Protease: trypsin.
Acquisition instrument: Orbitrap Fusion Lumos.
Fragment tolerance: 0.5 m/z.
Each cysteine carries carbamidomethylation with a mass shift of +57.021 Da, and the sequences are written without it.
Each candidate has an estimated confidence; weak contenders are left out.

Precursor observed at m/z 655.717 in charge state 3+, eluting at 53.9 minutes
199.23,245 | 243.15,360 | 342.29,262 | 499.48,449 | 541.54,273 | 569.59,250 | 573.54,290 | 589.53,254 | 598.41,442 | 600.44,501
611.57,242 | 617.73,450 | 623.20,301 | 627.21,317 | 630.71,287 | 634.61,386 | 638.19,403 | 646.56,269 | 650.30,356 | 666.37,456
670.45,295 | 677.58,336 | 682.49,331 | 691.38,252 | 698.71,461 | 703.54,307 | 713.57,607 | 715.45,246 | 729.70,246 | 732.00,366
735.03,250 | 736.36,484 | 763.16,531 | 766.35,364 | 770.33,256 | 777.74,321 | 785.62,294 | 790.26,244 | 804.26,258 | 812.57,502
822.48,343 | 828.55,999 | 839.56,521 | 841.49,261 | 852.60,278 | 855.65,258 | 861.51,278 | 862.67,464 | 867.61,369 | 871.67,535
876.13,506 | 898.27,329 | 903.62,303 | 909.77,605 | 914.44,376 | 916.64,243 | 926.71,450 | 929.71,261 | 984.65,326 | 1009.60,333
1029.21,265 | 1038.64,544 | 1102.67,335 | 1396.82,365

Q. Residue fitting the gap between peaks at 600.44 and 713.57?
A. Delta = 113.13; match: leucine or isoleucine (L/I) (residue mass 113.08).

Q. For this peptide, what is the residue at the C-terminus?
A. Lysine [K].

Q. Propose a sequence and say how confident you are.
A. IEVVKPSDLGVDLTPRVK (prob. 0.99)

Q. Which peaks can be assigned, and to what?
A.
b2 243.15
b3 342.29
y4 499.48
b11++ 569.59
y5 600.44
b12++ 627.21
b6 666.37
y6 713.57
y14++ 763.16
y15++ 812.57
y7 828.55
y17++ 926.71
y9 984.65
b10 1038.64
y13 1396.82

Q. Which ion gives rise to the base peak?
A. Peak m/z 828.55 -> y7: the last 7 residues (DLTPRVK), charge 1+.

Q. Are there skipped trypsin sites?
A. Yes: after R16 (1 in all).

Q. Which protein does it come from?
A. Electron transfer flavoprotein subunit beta (ETFB, A0ABM5ET46), residues 208 to 225.